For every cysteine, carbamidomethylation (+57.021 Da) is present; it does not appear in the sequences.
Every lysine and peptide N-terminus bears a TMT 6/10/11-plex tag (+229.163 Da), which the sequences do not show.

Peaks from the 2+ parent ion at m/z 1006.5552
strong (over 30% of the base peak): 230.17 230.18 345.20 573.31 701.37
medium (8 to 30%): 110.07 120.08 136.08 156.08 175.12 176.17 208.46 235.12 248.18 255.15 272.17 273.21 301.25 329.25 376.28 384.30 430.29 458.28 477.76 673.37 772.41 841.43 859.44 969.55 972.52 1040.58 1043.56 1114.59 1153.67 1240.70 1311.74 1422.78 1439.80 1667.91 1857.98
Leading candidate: DLDQASLAAVSQQLAPR
How sure: confident, 99%
Could also be: none close
Chemical formula: C83[13C]4H147N24[15N]O29 | Monoisotopic mass: 2011.0901 Da | Precursor mass error: +2.9 ppm | Backbone bonds with an ion: 11 of 16 | From protein: Talin-1 (TLN1, Q9Y490) | Protein positions: 1674-1690 | Stretches of unproven order: V10-A15
Identified fragments: y1 175.12; tag ion 230.17; y2-NH3 255.15; y2 272.17; b1 345.20; a2 430.29; b2 458.28; b3 573.31; a4 673.37; b4 701.37; b5 772.41; b6-H2O 841.43; b6 859.44; y9 969.55; b7 972.52; y10 1040.58; b8 1043.56; b9 1114.59; y11 1153.67; y12 1240.70; y13 1311.74; y14-NH3 1422.78; y14 1439.80; y16 1667.91

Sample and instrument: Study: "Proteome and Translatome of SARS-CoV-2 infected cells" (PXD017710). Organism(s): Homo sapiens. Recorded for this sample: run type: fraction series; material: cells; fraction: 4. Digestion protease: trypsin. Measured on Q Exactive HF (HCD).